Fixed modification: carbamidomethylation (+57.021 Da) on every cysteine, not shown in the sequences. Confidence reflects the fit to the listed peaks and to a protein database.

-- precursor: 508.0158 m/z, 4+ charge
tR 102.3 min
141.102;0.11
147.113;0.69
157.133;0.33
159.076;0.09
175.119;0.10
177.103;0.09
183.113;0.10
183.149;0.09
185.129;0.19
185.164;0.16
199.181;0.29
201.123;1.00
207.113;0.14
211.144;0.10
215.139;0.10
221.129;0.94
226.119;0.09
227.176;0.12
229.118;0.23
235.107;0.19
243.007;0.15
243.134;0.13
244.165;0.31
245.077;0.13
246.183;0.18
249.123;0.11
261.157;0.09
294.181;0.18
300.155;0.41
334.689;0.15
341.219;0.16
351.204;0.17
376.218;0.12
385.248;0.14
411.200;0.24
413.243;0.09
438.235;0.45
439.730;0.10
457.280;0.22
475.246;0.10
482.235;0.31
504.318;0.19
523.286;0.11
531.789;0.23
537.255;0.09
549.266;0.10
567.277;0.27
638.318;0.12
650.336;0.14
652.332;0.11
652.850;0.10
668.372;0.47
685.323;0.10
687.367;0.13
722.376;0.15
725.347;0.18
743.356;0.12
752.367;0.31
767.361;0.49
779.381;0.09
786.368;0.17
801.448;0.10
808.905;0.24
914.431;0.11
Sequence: LADILAHRGDLESAESGFK
Conf.: 99%
Also possible: none in contention
Mass error: +3.2 ppm
Share of listed intensity explained: 33%
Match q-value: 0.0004
Source protein: TPR_REGION domain-containing protein (ddl-3, Q9XW00)
Organism: Caenorhabditis elegans
Observed mass: 2028.034 Da
Ions assigned:
141.102;0.11 ?
147.113;0.69 y1
157.133;0.33 a2
159.076;0.09 ?
175.119;0.10 ?
177.103;0.09 ?
183.113;0.10 ?
183.149;0.09 ?
185.129;0.19 b2
185.164;0.16 ?
199.181;0.29 ?
201.123;1.00 ?
207.113;0.14 ?
211.144;0.10 ?
215.139;0.10 ?
221.129;0.94 ?
226.119;0.09 ?
227.176;0.12 ?
229.118;0.23 ?
235.107;0.19 ?
243.007;0.15 ?
243.134;0.13 ?
244.165;0.31 ?
245.077;0.13 ?
246.183;0.18 ?
249.123;0.11 ?
261.157;0.09 ?
294.181;0.18 y2
300.155;0.41 b3
334.689;0.15 ?
341.219;0.16 ?
351.204;0.17 y3
376.218;0.12 ?
385.248;0.14 ?
411.200;0.24 ?
413.243;0.09 b4
438.235;0.45 y4
439.730;0.10 ?
457.280;0.22 ?
475.246;0.10 ?
482.235;0.31 ?
504.318;0.19 ?
523.286;0.11 ?
531.789;0.23 b10++
537.255;0.09 ?
549.266;0.10 y5-H2O
567.277;0.27 y5
638.318;0.12 y6
650.336;0.14 ?
652.332;0.11 ?
652.850;0.10 b12++
668.372;0.47 ?
685.323;0.10 ?
687.367;0.13 b13-H2O++
722.376;0.15 ?
725.347;0.18 y7
743.356;0.12 y14-H2O++
752.367;0.31 y14++
767.361;0.49 ?
779.381;0.09 ?
786.368;0.17 ?
801.448;0.10 ?
808.905;0.24 y15++
914.431;0.11 ?

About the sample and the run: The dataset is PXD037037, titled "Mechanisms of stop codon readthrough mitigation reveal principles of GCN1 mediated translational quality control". Species listed for the study: Caenorhabditis elegans and Homo sapiens. Proteolysis: trypsin. The peptide ions were fragmented by HCD; the mass spectrometer was Q Exactive HF.